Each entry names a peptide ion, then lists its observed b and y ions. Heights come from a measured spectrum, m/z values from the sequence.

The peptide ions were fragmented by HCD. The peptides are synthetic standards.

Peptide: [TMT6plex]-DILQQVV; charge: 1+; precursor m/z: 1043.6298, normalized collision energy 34
118.0863	20	y1
217.1547	10	y2
345.1971	999	b1
458.2812	829	b2
571.3653	639	b3
699.4238	509	b4
827.4824	390	b5
926.5508	100	b6

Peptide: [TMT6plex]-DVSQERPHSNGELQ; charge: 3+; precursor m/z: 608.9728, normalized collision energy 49
147.0764	999	y1
260.1605	106	y2
345.1971	802	b1
444.2656	363	b2
472.7536	182	b6^2+
521.2800	151	b7^2+
531.2976	242	b3
589.8094	121	b8^2+
633.3254	30	b9^2+
659.3562	182	b4
690.3469	61	b10^2+
718.8576	30	b11^2+
788.3987	136	b5
1381.6455	30	y12

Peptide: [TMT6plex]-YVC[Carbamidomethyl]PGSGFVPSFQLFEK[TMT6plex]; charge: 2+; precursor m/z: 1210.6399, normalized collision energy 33
376.2757	480	y1
393.2336	599	b1
492.3019	669	b2
505.3183	220	y2
652.3326	949	b3
765.4708	210	y4
806.4068	70	b5
884.9772	130	y14^2+
893.4388	140	b6
950.4603	100	b7
964.9926	40	y15^2+
1040.5978	110	y6
1097.5287	390	b8
1127.6299	30	y7
1196.5972	609	b9
1224.6826	999	y8
1323.7510	120	y9
1380.6819	30	b11
1768.9471	160	y14

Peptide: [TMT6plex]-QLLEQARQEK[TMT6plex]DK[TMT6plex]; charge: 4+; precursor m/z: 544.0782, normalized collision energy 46
358.2288	999	b1
376.2757	629	y1
424.7839	120	y3^2+
471.3128	909	b2
487.6244	60	y8^3+
489.3052	90	y4^2+
491.3027	190	y2
534.8218	70	b7^2+
553.3345	120	y5^2+
568.3333	30	y10^3+
584.3969	450	b3
600.0123	90	b11^3+
606.0280	130	y11^3+
631.3851	20	y6^2+
663.3724	70	b9^2+
666.9036	20	y7^2+
713.4395	350	b4
730.9329	30	y8^2+
795.4542	60	y9^2+
841.4981	130	b5
848.5605	20	y3
851.9962	70	y10^2+
908.5383	100	y11^2+
912.5352	80	b6
977.6031	10	y4
1325.7374	10	b9

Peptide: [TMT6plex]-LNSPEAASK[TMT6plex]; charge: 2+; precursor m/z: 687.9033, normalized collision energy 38
343.2543	579	b1
376.2757	999	y1
457.2972	639	b2
463.3078	440	y2
534.3448	260	y3
544.3292	699	b3
605.3820	350	y4
770.4246	410	b5
831.4774	739	y6
841.4617	230	b6
912.4988	150	b7
918.5094	330	y7
999.5308	110	b8
1032.5522	410	y8

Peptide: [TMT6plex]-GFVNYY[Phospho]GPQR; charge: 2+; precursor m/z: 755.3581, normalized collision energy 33
175.1190	999	y1
287.1917	519	b1
303.1775	40	y2
400.2303	190	y3
434.2601	739	b2
457.2518	250	y4
533.3285	529	b3
647.3714	480	b4
700.2814	140	y5
810.4348	310	b5
863.3447	130	y6
977.3877	230	y7
1053.4644	220	b6
1076.4561	130	y8
1110.4858	240	b7
1223.5245	90	y9
1335.5972	180	b9

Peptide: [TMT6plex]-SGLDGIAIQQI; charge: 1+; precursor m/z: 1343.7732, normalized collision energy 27
317.2022	40	b1
374.2237	20	b2
388.2191	20	y3
487.3078	80	b3
572.3402	30	y5
602.3347	999	b4
659.3562	110	b5
742.4457	20	y7
772.4402	549	b6
843.4774	639	b7
857.4727	10	y8
956.5614	939	b8
1027.5782	30	y10
1084.6200	549	b9
1212.6786	440	b10

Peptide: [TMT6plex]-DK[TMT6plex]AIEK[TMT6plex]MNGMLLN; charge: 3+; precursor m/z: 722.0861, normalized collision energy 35
133.0608	967	y1
246.1448	387	y2
345.1971	516	b1
351.7312	193	b2^2+
387.2497	290	b3^2+
443.7917	226	b4^2+
508.3130	193	b5^2+
686.9420	226	b6^2+
702.4550	64	b2
752.4622	129	b7^2+
809.4837	290	b8^2+
837.9944	741	b9^2+
886.5762	64	b4
903.5146	999	b10^2+
910.5305	64	y12^2+
960.0567	451	b11^2+
1015.6188	64	b5
1016.5988	97	b12^2+

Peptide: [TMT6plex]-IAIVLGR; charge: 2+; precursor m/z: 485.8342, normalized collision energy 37
175.1190	579	y1
232.1404	90	y2
343.2543	380	b1
345.2245	70	y3
414.2914	470	b2
444.2929	120	y4
527.3754	979	b3
557.3770	130	y5
626.4438	999	b4
628.4141	729	y6
739.5280	250	b5
796.5494	180	b6

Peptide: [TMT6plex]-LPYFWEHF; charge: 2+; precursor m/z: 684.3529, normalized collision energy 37
166.0863	90	y1
303.1452	759	y2
343.2543	979	b1
432.1878	70	y3
440.3070	70	b2
603.3704	509	b3
618.2671	100	y4
750.4388	999	b4
936.5181	549	b5
1025.4515	120	y7
1065.5607	709	b6